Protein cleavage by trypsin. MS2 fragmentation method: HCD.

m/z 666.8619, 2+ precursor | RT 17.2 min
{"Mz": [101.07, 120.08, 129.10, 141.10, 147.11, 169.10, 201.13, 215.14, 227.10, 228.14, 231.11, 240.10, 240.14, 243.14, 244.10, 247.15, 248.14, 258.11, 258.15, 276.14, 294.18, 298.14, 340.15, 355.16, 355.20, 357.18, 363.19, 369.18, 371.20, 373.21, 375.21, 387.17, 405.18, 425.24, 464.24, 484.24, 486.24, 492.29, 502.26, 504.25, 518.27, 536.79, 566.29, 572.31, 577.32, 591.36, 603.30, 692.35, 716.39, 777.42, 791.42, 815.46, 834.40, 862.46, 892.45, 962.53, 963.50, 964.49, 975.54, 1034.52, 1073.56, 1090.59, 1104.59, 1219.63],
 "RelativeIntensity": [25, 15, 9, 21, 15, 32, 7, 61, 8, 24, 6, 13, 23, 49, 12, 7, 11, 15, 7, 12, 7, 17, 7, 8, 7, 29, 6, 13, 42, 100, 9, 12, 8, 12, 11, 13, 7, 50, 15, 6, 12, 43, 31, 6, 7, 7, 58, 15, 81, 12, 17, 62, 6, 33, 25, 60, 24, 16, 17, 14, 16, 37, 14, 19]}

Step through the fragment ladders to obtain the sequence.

The neutral mass of the precursor (m/z 666.8619, 2+) is 1331.709 Da.

Reading the y ions from the C-terminus, with water plus a proton (19.018) as the start:
y1 147.11: +128.09 = K
y3 373.21: +226.10 = a gap, perhaps E + P
y4 502.26: +129.05 = E
y5 603.30: +101.04 = T
y6 716.39: +113.09 = L/I
y7 815.46: +99.07 = V
y8 962.53: +147.07 = F
y9 1090.59: +128.06 = Q
y10 1219.63: +129.04 = E
The last y ion falls 113.09 short of MH+, which corresponds to L/I

b fragments, read from the N-terminus, starting with one proton (1.007):
b2 243.14: +242.13 = a gap, perhaps E + L/I, or K + N
b3 371.20: +128.06 = Q
b4 518.27: +147.07 = F

These singly charged ions give only part of the sequence: LEQFVLTE[gap 226.10]K. Each L may be isoleucine.

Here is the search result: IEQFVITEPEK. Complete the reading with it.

PE accounts for the 226.10 gap (calc. 226.095).
The peptide's calculated mass is 1331.697 Da.

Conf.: secure, 99%
Ions assigned: 147.11 = y1 +K; 373.21 = y3 +PE; 502.26 = y4 +E; 603.30 = y5 +T; 716.39 = y6 +I; 815.46 = y7 +V; 962.53 = y8 +F; 1090.59 = y9 +Q; 1219.63 = y10 +E; 243.14 = b2 +IE; 371.20 = b3 +Q; 518.27 = b4 +F; 129.10 = y1-H2O; 258.15 = y2-H2O; 355.20 = y3-H2O; 484.24 = y4-H2O; 1073.56 = y9-NH3; 536.79 = y9-H2O^2; 215.14 = a2; 227.10 = internal EP; 240.10 = internal EQ-H2O; 247.15 = internal FV; 248.14 = internal QF-CO; 258.11 = internal EQ; 276.14 = internal QF; 375.21 = internal QFV; 387.17 = internal EQF-H2O; 405.18 = internal EQF; 504.25 = internal EQFV; 101.07 = imm. Q; 120.08 = imm. F